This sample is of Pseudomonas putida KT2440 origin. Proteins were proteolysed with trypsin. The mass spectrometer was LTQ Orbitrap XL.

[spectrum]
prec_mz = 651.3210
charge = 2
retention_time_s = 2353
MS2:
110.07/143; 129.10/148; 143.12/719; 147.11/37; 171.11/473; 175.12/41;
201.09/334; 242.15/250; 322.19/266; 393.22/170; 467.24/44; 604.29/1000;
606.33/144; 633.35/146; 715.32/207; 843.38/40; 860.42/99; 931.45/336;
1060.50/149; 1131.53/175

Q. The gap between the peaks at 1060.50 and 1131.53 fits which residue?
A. Measured gap 71.03 versus residue mass 71.04: a match to alanine (A).

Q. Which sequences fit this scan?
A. {"GIAEAQQPGSTDK": "99%"}

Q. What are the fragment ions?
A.
y1: 147.11
y6: 604.29
y8: 860.42
y9: 931.45
y10: 1060.50
y11: 1131.53
b2: 171.11
b3: 242.15
y1-18: 129.10
y7-17: 715.32
y8-17: 843.38
a2: 143.12
int AE: 201.09